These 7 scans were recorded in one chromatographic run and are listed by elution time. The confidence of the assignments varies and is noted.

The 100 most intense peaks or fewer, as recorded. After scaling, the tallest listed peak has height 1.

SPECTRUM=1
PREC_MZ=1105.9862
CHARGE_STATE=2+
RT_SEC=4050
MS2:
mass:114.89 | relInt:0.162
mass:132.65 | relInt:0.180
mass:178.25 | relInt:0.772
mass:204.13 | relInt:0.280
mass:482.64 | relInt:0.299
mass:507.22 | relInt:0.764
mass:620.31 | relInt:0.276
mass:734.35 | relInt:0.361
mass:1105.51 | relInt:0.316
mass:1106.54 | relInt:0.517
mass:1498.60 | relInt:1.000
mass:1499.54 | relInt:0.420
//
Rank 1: GLNNTGGVYENNEDNIC[+71.0371]EGK, 0.90
Matched peaks:
204.13 y2
507.22 y4
620.31 y5
734.35 y6
1498.60 y12

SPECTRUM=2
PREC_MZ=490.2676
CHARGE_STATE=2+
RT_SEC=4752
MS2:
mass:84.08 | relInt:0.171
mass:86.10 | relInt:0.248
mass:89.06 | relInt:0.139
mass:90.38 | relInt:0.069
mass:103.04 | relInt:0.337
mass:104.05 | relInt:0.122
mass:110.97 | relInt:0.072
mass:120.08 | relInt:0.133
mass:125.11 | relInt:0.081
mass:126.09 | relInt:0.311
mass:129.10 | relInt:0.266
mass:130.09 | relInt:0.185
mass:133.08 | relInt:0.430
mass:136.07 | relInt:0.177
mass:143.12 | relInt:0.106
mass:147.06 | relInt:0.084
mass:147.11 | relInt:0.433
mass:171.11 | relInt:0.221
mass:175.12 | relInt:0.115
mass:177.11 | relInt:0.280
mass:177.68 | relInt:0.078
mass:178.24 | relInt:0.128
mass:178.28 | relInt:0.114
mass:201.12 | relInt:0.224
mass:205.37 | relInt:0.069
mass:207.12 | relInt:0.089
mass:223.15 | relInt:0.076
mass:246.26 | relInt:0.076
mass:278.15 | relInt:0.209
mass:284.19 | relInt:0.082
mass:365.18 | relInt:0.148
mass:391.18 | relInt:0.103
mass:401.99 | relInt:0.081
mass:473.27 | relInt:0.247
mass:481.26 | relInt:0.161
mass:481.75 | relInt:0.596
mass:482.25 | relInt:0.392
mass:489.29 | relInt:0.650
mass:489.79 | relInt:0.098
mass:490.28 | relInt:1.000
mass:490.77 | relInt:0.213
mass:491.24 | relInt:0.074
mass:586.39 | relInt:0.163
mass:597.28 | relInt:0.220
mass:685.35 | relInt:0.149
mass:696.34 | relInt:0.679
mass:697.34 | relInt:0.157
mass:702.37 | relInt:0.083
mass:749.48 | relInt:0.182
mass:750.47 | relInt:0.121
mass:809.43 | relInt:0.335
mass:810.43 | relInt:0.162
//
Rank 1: (ac)-KIVDGFMK, 0.90
Explained intensity: 46%
Matched peaks:
84.08 imm(K-NH3)
86.10 imm(L/I)
104.05 imm(M)
120.08 imm(F)
129.10 y1-H2O
130.09 y1-NH3
143.12 a1
147.11 y1
171.11 b1
278.15 y2
284.19 b2
481.26 precursor-H2O^2
481.75 precursor-NH3^2
482.25 y4
597.28 y5
685.35 b6-NH3
696.34 y6
697.34 y6 isotope
702.37 b6
809.43 y7
810.43 y7 isotope

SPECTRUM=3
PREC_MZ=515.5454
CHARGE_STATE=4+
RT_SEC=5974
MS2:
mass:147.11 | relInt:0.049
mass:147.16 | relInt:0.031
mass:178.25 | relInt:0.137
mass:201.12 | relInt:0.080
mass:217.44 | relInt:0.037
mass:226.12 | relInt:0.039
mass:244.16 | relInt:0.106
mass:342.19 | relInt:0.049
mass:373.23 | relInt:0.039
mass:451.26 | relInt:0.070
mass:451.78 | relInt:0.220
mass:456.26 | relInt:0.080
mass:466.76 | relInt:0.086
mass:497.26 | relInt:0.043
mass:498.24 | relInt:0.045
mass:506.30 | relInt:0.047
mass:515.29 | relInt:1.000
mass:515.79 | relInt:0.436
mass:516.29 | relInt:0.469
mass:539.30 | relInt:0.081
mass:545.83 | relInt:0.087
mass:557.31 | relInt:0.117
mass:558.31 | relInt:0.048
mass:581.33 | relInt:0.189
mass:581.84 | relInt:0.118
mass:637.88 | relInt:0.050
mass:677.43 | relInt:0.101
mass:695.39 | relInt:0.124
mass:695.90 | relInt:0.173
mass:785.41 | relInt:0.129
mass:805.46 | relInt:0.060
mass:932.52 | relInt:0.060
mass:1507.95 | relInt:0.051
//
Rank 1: ERGITIDIALWK(me3)FETPK, 0.80
Matched peaks:
147.11 y1
244.16 y2
456.26 b4
539.30 b5-H2O
545.83 y8^2
557.31 b5
558.31 b5 isotope
581.33 y9^2
581.84 y9^2 isotope
637.88 y10^2
695.39 y11^2
695.90 y11^2 isotope
785.41 b7

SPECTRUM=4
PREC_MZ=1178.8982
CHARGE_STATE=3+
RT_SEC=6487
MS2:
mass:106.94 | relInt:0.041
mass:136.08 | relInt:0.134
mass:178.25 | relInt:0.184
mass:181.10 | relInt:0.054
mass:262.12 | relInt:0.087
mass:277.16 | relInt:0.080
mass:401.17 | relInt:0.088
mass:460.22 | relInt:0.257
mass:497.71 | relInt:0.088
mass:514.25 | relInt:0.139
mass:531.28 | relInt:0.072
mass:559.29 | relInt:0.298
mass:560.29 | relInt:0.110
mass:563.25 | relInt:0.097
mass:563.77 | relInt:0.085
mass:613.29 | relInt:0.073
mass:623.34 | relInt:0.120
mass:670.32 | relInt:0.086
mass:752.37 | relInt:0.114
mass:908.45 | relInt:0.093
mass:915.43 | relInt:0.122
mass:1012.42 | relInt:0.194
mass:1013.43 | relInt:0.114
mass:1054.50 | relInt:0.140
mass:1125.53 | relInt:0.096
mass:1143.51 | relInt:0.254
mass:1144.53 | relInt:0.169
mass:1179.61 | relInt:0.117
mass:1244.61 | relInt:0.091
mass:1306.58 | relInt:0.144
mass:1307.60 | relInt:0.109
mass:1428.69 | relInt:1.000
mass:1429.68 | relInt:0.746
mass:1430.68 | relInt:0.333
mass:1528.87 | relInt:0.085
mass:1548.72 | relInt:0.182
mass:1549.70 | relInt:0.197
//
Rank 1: VPQN(deam)GSGNSTSIYLEPTFNVPSSELYETFLDK, 0.70; VPQNGSGN(deam)STSIYLEPTFNVPSSELYETFLDK, 0.15
Matched peaks (first sequence):
136.08 imm(Y)
401.17 internal-PSSE
460.22 internal-PTFN
559.29 internal-PTFNV
560.29 internal-PTFNV isotope
623.34 y5
752.37 y6
915.43 y7
1012.42 b11-H2O
1013.43 b11-H2O isotope
1125.53 b12-H2O
1143.51 b12
1244.61 y10
1306.58 b13
1428.69 y12
1548.72 b15

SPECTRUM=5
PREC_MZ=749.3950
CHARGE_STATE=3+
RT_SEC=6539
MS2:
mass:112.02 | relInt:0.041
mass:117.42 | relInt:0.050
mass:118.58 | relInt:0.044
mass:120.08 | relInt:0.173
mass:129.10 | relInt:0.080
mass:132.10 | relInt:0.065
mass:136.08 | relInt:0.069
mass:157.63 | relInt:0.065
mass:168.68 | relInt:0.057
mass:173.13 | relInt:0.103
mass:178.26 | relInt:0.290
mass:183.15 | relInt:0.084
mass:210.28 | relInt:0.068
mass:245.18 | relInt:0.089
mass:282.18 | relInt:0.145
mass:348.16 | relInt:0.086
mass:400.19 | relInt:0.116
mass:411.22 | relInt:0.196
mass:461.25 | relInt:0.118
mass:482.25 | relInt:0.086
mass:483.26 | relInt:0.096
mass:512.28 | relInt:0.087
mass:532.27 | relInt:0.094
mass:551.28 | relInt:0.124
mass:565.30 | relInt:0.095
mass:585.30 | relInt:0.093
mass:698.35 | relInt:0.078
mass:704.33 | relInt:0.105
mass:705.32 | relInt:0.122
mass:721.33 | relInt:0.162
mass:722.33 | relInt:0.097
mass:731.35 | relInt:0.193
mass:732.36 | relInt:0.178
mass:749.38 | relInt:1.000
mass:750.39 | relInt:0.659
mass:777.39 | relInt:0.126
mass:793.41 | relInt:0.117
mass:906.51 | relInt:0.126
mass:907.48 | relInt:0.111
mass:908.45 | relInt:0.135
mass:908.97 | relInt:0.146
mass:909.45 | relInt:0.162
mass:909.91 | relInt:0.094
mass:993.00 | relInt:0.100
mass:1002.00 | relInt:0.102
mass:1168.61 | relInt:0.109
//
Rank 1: GKEEHVLIFDLGGGTFDVSLL, 0.90
Explained intensity: 17%
Matched peaks:
120.08 imm(F)
132.10 y1
245.18 y2
698.35 b13^2
777.39 b15^2
793.41 b7
906.51 b8
908.45 b17^2
993.00 b19-NH3^2
1168.61 b10

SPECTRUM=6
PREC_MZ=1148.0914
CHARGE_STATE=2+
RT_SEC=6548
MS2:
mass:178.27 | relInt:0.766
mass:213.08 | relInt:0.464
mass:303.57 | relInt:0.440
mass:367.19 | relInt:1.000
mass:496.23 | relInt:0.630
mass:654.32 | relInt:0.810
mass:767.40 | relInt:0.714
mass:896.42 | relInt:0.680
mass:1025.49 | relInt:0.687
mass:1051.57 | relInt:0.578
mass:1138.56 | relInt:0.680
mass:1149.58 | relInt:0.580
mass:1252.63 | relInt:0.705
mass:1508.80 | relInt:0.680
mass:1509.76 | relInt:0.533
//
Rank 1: SLGGGTGSGLGSLLLEELSAEYGK, 0.90
Explained intensity: 51%
Matched peaks:
367.19 y3
496.23 y4
767.40 y7
896.42 y8
1025.49 y9
1138.56 y10
1508.80 y14

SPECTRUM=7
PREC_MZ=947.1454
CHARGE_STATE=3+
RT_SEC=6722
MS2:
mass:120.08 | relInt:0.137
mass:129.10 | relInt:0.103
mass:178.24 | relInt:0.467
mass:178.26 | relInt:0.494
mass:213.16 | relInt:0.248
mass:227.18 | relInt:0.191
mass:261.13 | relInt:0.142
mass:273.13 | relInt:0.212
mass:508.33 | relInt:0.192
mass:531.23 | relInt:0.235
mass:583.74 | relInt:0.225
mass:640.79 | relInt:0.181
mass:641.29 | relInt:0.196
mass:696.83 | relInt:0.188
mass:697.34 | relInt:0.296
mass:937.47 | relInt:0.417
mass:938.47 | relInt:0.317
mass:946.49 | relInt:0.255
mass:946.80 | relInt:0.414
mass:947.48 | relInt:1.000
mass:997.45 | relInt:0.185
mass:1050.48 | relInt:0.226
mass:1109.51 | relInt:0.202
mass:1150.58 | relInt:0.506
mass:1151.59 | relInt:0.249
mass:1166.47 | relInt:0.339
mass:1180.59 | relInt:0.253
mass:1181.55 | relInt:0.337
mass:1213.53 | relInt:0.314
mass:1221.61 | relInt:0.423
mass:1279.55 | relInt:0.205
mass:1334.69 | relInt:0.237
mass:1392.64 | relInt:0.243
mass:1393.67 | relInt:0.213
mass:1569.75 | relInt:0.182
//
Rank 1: M[+15.9949]ITGTSQADC[+71.0371]AILIIAGGVGEFEAGISK, 0.90
Matched peaks:
120.08 imm(F)
129.10 y1-H2O
261.13 b2
937.47 y9
938.47 y9 isotope
1150.58 y12
1151.59 y12 isotope
1166.47 b11
1221.61 y13
1279.55 b12
1334.69 y14
1392.64 b13

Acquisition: Yeast (Saccharomyces cerevisiae) strains expressing HA-tagged Tom40 or a Tom40-18 variant were compared with a pdr5-deletion strain carrying the empty p426-ADH vector, four replicates each. The design likely probes proteins associated with the mitochondrial outer membrane translocase Tom40. The sample: organism: Saccharomyces cerevisiae. Protease: trypsin. The fragmentation method was HCD.